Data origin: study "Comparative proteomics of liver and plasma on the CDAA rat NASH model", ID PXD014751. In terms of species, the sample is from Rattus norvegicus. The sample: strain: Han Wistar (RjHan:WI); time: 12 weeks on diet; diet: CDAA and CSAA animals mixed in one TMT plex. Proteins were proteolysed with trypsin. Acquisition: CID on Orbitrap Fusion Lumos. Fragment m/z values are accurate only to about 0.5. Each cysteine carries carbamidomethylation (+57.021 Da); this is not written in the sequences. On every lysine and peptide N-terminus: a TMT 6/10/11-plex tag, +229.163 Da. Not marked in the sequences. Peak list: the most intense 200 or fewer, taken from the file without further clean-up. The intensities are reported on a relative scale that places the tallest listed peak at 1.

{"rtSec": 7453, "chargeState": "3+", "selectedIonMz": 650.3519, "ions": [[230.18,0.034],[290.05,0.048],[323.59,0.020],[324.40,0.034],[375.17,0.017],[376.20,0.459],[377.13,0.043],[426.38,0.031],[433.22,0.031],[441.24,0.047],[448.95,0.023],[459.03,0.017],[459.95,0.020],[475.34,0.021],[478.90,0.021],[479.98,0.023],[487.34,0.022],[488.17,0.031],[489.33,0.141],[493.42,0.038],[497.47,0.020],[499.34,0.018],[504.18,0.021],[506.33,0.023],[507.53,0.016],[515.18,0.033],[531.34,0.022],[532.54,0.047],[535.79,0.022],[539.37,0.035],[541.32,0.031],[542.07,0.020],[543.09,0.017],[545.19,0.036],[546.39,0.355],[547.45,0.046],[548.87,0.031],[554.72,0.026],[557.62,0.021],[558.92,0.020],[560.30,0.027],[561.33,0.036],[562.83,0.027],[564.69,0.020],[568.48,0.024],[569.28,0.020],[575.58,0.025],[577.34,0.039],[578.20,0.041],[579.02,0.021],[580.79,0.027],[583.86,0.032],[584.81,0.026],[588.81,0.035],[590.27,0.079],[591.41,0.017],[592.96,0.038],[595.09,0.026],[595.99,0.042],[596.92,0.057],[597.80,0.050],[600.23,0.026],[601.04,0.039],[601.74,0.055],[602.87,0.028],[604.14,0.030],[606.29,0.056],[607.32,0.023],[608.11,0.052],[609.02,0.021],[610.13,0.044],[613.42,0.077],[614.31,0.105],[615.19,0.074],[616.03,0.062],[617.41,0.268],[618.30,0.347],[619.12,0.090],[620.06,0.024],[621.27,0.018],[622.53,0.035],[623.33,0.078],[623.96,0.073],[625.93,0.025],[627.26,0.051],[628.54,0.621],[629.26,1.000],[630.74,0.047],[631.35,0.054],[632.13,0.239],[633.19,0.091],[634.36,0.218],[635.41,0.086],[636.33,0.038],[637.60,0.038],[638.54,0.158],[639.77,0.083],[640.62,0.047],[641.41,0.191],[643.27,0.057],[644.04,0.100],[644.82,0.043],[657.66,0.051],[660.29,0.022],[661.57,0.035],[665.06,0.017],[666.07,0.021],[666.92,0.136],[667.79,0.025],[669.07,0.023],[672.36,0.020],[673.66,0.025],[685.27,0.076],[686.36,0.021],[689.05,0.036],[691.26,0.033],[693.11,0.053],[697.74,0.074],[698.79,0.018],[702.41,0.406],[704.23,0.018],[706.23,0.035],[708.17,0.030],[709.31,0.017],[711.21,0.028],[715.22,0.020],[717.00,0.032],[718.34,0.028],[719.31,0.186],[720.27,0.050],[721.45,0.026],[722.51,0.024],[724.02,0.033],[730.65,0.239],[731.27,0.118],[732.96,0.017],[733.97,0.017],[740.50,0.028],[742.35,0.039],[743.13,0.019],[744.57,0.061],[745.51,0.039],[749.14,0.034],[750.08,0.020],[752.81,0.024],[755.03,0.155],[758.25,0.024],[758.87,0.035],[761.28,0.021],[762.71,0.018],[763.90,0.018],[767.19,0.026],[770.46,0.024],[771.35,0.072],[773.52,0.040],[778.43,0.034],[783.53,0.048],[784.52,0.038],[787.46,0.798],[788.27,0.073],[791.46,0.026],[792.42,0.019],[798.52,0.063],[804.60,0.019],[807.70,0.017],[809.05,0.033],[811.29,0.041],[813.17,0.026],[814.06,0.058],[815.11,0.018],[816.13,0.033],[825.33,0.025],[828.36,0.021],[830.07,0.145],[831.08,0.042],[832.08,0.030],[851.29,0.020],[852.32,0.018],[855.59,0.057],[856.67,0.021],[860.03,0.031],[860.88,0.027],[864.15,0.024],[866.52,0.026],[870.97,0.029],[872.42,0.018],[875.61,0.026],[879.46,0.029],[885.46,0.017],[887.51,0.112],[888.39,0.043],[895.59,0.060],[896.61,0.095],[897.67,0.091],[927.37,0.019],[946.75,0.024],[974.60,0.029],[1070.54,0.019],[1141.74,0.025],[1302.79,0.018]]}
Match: CVTEPSAGSDVAGIK
Reliability: confident, 98%
PTMs: only the fixed ones; Molecular formula: C77[13C]8H143N19[15N]2O28S; Calculated monoisotopic mass: 1948.0341 Da; Intensity explained: 25%; Cleavages seen: 6 of 14; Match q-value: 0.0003; Protein: Medium-chain specific acyl-CoA dehydrogenase, mitochondrial (Acadm, P08503); Organism: Rattus norvegicus; Measured neutral mass: 1948.034 Da; Peptide ends: one end was not made by the enzyme
Fragment annotation:
mz,ion
376.20,y1
377.13,y1 M+1
489.33,y2
546.39,y3
547.45,y3 M+1
590.27,b3
591.41,b3 M+1
617.41,y4
666.92,b11^2
702.41,b12^2
719.31,b4
720.27,b4 M+1
730.65,b13^2 or y13^2
787.46,b14^2